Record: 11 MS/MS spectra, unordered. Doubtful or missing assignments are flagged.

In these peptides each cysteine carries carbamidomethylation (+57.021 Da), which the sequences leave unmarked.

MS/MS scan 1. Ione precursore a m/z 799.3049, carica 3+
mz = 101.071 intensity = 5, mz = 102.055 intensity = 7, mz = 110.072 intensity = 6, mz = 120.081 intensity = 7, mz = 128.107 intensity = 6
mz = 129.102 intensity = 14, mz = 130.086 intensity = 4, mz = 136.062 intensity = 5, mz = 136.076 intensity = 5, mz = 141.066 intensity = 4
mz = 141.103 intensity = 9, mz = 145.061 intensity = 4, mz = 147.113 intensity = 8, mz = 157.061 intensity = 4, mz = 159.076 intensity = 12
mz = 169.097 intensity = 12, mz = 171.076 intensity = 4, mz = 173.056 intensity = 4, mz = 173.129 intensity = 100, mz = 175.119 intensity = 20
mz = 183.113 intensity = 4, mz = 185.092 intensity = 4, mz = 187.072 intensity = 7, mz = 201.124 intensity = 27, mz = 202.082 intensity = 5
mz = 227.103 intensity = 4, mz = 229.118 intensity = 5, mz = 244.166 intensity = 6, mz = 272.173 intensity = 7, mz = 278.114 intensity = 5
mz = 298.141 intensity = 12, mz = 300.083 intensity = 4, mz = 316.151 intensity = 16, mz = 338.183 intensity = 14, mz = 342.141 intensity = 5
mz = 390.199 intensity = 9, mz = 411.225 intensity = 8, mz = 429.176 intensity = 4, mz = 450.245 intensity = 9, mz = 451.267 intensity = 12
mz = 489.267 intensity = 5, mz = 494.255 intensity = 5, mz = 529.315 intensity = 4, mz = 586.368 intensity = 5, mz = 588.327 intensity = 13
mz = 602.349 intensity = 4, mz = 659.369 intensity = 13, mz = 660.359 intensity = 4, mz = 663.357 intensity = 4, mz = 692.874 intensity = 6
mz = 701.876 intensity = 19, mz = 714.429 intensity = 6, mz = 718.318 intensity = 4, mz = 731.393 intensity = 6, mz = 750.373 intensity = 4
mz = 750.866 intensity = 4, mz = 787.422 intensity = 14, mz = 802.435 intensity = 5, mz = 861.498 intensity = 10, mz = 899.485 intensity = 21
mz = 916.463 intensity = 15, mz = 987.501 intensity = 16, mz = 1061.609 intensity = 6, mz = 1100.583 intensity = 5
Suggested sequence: SIDADS[+79.9663]DS[+79.9663]DDDLAEQAHLYR
Certainty: 90%
Peaks accounted for:
ion	m/z
a2	173.129
b2	201.124
y1	175.119
y8	987.501
b3	316.151
y7	916.463
y2	338.183
y6	787.422
y4	588.327
y5	659.369
internal DA-CO	159.076
b3-H2O	298.141
y3	451.267
internal QAHL	450.245
internal DA	187.072
Imm-E	102.055
Imm-H	110.072
internal ID	229.118
Imm-Q	101.071
Imm-Y	136.076
y9	1100.583
y8++	494.255
b2-H2O	183.113

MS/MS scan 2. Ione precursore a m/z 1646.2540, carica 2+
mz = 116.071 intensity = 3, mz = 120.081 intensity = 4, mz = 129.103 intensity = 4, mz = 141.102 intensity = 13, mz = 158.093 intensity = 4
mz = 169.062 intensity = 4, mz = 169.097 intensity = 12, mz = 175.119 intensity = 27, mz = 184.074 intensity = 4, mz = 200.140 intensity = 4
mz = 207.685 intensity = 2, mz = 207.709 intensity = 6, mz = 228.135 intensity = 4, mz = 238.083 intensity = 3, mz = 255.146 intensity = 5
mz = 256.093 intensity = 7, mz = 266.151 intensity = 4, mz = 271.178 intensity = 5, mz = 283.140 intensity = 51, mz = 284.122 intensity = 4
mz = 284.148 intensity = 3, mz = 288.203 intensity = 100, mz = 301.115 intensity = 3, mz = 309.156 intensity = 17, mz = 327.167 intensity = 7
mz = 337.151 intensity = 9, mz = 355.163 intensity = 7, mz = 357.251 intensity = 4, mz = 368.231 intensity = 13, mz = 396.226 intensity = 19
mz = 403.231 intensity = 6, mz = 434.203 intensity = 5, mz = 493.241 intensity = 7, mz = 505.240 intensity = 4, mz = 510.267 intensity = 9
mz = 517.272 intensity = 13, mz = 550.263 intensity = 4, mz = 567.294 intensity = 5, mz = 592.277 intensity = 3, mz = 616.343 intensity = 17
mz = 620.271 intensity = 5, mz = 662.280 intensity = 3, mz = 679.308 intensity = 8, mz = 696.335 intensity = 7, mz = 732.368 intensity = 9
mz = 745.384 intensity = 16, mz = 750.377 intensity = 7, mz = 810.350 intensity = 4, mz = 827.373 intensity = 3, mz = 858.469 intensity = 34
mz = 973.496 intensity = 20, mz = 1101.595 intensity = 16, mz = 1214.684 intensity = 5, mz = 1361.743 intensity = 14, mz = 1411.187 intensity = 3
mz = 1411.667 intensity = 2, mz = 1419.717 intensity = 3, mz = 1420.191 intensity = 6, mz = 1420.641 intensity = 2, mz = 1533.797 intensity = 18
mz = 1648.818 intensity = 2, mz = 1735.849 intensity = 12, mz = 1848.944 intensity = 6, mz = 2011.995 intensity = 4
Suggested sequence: unassigned

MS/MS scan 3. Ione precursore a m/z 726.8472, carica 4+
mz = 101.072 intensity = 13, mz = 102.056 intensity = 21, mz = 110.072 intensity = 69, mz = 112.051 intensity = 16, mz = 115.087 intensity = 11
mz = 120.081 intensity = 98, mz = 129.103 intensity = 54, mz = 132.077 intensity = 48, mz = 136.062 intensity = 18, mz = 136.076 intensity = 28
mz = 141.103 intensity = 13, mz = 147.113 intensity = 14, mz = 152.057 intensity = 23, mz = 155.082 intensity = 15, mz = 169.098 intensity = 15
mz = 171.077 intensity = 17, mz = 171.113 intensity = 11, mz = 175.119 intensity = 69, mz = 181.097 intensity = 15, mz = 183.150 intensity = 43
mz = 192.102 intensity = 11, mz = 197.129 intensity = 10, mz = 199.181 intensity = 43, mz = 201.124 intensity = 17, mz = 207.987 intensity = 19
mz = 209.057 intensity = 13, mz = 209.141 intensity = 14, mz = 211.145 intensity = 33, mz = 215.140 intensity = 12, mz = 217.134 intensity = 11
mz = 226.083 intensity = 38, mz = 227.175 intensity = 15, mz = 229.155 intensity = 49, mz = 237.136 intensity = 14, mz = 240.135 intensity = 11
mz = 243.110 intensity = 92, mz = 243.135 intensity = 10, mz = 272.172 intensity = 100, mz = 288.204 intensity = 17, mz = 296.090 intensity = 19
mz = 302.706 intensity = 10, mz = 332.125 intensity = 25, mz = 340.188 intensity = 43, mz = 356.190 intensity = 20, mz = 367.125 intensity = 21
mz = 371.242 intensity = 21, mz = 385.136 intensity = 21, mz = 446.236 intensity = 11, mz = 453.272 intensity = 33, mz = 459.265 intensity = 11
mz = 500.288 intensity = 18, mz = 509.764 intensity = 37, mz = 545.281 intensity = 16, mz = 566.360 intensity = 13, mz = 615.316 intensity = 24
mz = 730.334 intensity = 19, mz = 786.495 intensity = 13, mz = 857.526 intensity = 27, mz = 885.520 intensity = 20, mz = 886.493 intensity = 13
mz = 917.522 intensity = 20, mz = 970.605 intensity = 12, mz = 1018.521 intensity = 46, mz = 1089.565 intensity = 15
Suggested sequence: no reliable match

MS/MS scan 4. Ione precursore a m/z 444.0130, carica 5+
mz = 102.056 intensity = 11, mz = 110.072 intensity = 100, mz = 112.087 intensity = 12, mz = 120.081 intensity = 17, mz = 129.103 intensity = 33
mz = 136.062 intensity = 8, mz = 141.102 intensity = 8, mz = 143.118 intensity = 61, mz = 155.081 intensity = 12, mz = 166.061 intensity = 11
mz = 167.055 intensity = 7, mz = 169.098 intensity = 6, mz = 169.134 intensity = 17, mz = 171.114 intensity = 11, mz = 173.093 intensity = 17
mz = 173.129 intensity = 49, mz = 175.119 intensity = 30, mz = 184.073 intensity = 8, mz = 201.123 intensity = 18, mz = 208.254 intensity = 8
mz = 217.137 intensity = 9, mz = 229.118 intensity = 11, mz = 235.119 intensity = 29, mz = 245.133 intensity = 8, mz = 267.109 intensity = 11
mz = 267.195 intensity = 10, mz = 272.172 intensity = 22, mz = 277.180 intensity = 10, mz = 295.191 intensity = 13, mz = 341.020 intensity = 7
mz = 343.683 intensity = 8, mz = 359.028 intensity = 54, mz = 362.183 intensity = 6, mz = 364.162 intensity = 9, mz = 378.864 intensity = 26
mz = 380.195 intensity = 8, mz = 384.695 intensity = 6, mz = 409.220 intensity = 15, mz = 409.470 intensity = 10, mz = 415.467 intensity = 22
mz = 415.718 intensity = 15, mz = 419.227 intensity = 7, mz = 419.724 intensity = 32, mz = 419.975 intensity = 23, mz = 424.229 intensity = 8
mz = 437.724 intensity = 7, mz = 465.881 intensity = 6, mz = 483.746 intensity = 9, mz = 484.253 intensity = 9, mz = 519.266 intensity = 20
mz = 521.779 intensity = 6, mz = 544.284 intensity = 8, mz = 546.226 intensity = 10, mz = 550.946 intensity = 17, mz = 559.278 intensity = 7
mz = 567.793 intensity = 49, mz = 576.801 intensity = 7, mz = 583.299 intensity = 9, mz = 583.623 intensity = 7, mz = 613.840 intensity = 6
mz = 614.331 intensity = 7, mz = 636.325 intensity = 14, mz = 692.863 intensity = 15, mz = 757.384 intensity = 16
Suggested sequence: AVEAPHEIHPAERHS[+79.9663]NVSR
Certainty: 65%
Other contenders: AVEAPHEIHPAERHSNVS[+79.9663]R [30%]
The site of the modification is ambiguous.
Peaks accounted for for the leading candidate:
ion	m/z
Imm-H	110.072
a2	143.118
b11-H2O++	567.793
y1	175.119
a3	272.172
y9-H3PO4++	519.266
y13-H3PO4++	757.384
y12-H3PO4++	692.863
y11-H3PO4++	636.325
Imm-R-NH3	112.087
Imm-E	102.056
b2	171.114
internal PHE	364.162
b9-H2O++ iso1	484.253
b9-H2O++	483.746
y2-NH3	245.133
internal HEI	380.195
y5-H3PO4	544.284
b8++	424.229
y14+++	583.623
y7-H3PO4++	419.227
y9-H2O++	559.278
b11++	576.801
internal HEI-H2O	362.183

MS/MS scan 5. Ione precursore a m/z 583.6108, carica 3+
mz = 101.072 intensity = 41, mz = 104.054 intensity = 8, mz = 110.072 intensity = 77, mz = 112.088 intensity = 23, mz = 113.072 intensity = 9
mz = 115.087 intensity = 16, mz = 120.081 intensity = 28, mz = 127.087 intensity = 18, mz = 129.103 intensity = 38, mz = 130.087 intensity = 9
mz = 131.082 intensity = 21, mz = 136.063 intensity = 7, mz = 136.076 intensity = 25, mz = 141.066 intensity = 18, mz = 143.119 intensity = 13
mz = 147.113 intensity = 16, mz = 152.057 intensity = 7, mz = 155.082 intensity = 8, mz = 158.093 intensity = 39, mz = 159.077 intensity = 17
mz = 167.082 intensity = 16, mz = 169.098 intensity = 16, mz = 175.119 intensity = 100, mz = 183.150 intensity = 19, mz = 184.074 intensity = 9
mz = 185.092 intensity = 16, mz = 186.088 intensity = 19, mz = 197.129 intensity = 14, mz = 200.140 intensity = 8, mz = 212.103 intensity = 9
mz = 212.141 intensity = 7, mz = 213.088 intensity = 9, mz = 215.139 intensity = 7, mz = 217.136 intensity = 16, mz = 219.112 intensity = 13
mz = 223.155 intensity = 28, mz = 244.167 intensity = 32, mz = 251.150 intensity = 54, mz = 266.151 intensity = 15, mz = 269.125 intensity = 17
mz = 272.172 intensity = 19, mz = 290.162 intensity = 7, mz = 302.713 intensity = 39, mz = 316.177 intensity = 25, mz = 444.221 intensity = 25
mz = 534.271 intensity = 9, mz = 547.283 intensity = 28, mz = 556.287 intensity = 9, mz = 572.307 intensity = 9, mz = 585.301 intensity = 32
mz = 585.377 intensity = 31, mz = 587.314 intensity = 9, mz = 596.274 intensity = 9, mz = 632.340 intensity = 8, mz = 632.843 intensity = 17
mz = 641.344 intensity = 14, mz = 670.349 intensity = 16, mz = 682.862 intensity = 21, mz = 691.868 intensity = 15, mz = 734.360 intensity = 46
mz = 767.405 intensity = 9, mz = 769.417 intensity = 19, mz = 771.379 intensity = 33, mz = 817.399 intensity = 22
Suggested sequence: ASQTGIPRS[+79.9663]PMVGPDR
Certainty: 90%
Peaks accounted for:
ion	m/z
y1	175.119
Imm-Q	101.072
y1-NH3	158.093
y7	771.379
y10-H3PO4++	547.283
y4	444.221
Imm-R-NH3	112.088
y13-H3PO4++	682.862
a2	131.082
b2-H2O	141.066
b2	159.077
b3-H2O	269.125
y10++	596.274
Imm-M	104.054
y12-H3PO4++	632.340

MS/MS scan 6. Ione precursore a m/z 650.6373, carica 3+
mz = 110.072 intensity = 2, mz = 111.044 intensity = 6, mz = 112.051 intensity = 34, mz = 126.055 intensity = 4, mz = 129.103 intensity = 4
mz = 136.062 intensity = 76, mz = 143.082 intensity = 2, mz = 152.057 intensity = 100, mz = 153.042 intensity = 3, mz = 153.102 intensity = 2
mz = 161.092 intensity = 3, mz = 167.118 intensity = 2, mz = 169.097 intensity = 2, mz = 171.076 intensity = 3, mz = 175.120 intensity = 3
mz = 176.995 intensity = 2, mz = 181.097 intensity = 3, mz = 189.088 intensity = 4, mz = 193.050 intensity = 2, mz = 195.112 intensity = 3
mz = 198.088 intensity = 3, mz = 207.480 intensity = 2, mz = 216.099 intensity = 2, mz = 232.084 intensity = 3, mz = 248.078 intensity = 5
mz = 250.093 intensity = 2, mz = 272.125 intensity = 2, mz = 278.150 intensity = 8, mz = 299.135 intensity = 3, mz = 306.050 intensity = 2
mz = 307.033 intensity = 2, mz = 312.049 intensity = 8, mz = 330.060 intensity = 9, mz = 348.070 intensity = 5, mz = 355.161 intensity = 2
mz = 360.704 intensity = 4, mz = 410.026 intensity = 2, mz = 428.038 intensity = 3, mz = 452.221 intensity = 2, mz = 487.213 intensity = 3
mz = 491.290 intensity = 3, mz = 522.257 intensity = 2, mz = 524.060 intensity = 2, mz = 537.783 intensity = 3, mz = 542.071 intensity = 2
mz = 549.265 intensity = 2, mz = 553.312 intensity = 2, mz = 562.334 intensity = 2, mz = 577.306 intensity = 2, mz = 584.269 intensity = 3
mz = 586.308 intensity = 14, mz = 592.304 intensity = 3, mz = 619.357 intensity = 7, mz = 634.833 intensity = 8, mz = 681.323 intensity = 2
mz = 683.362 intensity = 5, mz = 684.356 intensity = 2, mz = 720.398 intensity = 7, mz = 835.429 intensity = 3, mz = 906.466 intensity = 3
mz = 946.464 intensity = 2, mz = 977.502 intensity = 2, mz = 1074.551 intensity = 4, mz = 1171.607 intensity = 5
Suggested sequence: TSTNT[+79.9663]PPPPAADTGASTRK
Certainty: 75%
Other contenders: TST[+79.9663]NTPPPPAADTGASTRK [10%]; TS[+79.9663]TNTPPPPAADTGASTRK [10%]
The site of the modification is ambiguous.
Peaks accounted for for the leading candidate:
ion	m/z
y12++	586.308
y13++	634.833
y7	720.398
y6	619.357
y12	1171.607
y14++	683.362
y11	1074.551
b2	189.088
y7++	360.704
y1-H2O	129.103
y8	835.429
b6-H3PO4	584.269
internal GAS-H2O	198.088
a2	161.092
y4	491.290
b5-H3PO4	487.213
y9	906.466
b2-H2O	171.076
y11++	537.783
y5	562.334
b7-H3PO4	681.323
y10	977.502
internal GAS	216.099
b3-H2O	272.125
internal PPAAD	452.221
b10-H3PO4	946.464
y12-H2O++	577.306
internal PAAD	355.161
internal PPPAAD	549.265

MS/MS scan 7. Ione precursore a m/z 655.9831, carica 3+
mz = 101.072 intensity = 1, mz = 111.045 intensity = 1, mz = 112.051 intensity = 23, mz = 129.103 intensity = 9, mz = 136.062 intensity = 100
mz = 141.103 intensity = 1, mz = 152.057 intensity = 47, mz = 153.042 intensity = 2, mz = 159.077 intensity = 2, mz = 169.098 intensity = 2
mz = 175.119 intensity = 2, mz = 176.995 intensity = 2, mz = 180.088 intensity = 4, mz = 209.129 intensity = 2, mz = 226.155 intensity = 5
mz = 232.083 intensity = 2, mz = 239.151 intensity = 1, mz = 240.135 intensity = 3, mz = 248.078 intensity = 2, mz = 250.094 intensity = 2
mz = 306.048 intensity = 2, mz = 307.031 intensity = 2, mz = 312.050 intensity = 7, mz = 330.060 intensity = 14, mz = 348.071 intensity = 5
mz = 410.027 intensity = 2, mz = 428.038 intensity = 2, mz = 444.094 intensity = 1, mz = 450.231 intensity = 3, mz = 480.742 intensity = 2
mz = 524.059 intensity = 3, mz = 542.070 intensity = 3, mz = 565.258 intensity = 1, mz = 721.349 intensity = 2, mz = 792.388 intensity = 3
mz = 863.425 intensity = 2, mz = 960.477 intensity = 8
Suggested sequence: no peptide assigned

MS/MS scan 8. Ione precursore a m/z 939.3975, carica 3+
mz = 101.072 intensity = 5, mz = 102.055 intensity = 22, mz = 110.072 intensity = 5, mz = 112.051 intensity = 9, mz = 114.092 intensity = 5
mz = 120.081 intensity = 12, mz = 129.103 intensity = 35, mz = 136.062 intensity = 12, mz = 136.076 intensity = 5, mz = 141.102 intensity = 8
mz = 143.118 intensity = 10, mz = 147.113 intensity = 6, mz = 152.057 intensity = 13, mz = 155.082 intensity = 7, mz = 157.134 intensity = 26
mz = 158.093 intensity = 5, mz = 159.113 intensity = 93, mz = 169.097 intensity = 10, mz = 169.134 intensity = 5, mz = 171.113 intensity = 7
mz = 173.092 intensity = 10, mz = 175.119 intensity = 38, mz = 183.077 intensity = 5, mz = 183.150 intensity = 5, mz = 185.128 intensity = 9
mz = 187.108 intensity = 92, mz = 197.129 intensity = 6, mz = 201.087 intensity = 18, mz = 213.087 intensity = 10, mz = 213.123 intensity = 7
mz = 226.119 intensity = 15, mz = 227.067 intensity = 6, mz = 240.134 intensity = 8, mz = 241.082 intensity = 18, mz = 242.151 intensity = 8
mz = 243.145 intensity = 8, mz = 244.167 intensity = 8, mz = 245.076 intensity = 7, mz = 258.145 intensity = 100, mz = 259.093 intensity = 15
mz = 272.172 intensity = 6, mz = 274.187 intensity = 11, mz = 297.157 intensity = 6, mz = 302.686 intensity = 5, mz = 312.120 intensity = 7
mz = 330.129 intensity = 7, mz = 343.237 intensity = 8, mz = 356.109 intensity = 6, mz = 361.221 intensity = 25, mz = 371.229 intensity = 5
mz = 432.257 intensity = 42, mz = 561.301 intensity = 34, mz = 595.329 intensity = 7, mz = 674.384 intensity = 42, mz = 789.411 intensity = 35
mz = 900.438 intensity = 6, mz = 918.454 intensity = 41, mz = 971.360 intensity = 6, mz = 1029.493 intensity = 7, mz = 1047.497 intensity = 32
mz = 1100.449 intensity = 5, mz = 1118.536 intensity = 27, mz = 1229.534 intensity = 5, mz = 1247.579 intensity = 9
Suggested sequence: no confident match

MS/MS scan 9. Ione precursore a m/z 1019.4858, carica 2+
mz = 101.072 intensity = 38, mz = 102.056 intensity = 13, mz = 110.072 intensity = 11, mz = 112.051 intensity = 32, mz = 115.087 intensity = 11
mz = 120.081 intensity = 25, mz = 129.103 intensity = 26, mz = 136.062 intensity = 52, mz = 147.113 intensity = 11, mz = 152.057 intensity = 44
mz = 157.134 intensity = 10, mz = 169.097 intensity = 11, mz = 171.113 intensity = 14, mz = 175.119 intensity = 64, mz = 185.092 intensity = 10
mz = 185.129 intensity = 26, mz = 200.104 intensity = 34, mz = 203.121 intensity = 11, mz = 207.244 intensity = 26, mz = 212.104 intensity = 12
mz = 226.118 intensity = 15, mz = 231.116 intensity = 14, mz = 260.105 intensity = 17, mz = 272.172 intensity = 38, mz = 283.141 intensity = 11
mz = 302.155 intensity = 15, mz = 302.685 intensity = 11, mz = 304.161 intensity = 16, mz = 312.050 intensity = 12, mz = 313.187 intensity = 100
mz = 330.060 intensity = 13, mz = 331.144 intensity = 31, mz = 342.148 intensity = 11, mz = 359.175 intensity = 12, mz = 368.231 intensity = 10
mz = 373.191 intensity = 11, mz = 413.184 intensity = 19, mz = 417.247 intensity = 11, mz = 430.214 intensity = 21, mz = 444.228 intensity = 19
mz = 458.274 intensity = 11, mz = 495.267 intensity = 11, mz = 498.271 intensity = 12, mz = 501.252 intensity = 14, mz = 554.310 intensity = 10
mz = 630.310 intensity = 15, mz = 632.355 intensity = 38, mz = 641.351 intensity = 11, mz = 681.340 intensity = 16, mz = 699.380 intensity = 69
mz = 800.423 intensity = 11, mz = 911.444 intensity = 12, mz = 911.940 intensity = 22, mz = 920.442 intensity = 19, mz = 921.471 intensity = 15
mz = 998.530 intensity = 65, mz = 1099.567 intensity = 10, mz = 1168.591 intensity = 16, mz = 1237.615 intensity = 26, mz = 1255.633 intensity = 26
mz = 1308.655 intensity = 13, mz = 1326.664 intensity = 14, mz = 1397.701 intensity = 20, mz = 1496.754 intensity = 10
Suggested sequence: IAQMVAASS[+79.9663]TPTTPNALER
Certainty: 70%
Other contenders: IAQMVAAS[+79.9663]STPTTPNALER [20%]; IAQMVAASST[+79.9663]PTTPNALER [10%]
The site of the modification is ambiguous.
Peaks accounted for for the leading candidate:
ion	m/z
b3	313.187
y6	699.380
y9	998.530
y1	175.119
Imm-Q	101.072
internal AQM	331.144
b2	185.129
y12-H3PO4	1255.633
internal AQMV	430.214
y14-H3PO4	1397.701
b4	444.228
y2	304.161
y11-H3PO4	1168.591
internal MVA	302.155
y13-H3PO4	1326.664
Imm-E	102.056
internal QMV	359.175
y3	417.247
internal MVAA	373.191
internal PNA	283.141
y7	800.423
a2	157.134
y10	1099.567

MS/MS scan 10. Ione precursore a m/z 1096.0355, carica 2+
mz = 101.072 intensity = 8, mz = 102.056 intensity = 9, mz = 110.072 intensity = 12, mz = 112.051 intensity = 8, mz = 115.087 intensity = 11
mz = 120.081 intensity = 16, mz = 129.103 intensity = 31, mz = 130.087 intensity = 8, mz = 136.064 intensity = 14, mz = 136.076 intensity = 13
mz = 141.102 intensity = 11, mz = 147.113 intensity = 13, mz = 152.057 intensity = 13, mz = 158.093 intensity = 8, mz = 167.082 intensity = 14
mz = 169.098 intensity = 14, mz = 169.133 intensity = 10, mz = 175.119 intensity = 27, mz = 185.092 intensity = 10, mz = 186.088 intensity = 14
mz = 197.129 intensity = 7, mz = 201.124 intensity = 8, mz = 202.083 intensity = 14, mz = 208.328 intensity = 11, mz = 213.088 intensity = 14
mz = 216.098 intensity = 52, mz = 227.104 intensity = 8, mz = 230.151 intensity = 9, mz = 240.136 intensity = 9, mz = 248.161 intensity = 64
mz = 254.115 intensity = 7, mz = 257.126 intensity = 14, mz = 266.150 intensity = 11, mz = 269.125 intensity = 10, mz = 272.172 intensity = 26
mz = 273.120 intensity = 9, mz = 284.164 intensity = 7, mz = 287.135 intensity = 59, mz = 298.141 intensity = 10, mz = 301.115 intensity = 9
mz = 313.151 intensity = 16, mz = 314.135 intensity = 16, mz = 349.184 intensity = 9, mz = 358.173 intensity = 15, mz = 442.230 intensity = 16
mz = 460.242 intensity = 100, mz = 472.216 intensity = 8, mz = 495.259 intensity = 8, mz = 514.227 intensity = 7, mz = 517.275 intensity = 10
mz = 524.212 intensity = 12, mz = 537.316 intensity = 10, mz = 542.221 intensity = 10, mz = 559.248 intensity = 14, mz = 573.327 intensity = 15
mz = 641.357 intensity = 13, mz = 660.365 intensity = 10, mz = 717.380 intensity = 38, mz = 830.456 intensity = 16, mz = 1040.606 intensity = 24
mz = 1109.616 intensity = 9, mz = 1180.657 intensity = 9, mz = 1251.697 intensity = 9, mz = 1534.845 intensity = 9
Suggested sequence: TNAANSPSVAAS[+79.9663]PLLGSLPDTK
Certainty: 99%
Peaks accounted for:
ion	m/z
y4	460.242
y2	248.161
b3	287.135
b2	216.098
y7	717.380
y1-H2O	129.103
y10	1040.606
internal PDT	314.135
y4-H2O	442.230
y8	830.456
y5	573.327
b4	358.173
internal NA	186.088
internal NS	202.083
internal PD	213.088
b6	559.248
internal NAA	257.126
internal SP-H2O	167.082
y1	147.113
internal PSV-H2O	266.150
internal SP	185.092
b6-NH3	542.221
b3-H2O	269.125
y2-H2O	230.151
y12-H3PO4	1180.657
y13-H3PO4	1251.697
y16-H3PO4	1534.845
internal ANS	273.120
y11-H3PO4	1109.616
internal NA-CO	158.093
internal SL	201.124
y1-NH3	130.087
b5	472.216
internal PSV	284.164

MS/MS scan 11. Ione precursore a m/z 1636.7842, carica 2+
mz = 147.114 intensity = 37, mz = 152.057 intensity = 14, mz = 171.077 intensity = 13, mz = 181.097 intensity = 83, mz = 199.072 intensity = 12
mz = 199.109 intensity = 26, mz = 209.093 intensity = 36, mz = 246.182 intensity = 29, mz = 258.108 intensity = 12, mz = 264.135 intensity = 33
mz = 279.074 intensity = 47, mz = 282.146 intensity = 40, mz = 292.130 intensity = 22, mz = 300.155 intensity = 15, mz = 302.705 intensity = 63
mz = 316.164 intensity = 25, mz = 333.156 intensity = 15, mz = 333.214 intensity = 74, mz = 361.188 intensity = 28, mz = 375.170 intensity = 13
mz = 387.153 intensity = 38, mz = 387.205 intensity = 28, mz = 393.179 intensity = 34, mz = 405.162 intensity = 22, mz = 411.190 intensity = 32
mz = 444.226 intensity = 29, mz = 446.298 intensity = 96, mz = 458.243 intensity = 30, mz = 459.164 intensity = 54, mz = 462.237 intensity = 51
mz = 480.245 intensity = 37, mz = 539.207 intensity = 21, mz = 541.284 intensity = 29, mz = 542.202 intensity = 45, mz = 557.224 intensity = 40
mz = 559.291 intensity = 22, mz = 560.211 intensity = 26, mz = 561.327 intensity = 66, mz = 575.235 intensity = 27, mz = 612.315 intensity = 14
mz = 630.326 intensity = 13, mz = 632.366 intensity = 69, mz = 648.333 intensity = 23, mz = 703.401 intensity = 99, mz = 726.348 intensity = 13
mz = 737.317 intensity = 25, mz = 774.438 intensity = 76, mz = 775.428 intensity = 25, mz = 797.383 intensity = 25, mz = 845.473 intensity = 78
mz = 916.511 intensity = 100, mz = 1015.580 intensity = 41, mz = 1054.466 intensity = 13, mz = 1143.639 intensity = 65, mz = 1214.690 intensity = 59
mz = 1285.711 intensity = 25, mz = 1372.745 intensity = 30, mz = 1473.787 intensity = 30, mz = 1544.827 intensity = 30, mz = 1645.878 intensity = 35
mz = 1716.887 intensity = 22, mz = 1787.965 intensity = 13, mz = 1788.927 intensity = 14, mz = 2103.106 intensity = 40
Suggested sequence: STSESTPTPTT[+79.9663]PAFAATATSAAGAVAAAAADLSVK
Certainty: 45%
Other contenders: STSEST[+79.9663]PTPTTPAFAATATSAAGAVAAAAADLSVK [20%]; STSESTPT[+79.9663]PTTPAFAATATSAAGAVAAAAADLSVK [10%]; STSES[+79.9663]TPTPTTPAFAATATSAAGAVAAAAADLSVK [10%]
The site of the modification is ambiguous.
Peaks accounted for for the leading candidate:
ion	m/z
y10	916.511
y7	703.401
y4	446.298
internal TP-H2O	181.097
y9	845.473
y8	774.438
y3	333.214
y6	632.366
y5	561.327
y13	1143.639
internal T[+79.9663]P	279.074
y11	1015.580
y24	2103.106
internal TPT-H2O	282.146
b4-H2O	387.153
y1	147.114
y19	1645.878
y17	1473.787
internal PAFAA	458.243
y18	1544.827
y16	1372.745
y2	246.182
internal AFAA	361.188
internal PAFA	387.205
b6-H2O	575.235
internal TP	199.109
y15	1285.711
y8 iso1	775.428
internal PAF	316.164
b4	405.162
internal PAFAAT	559.291
internal TPT	300.155
y21	1787.965
b2-H2O	171.077
b3-H2O	258.108

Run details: The origin of the sample is Neurospora crassa. MS instrument: Q Exactive.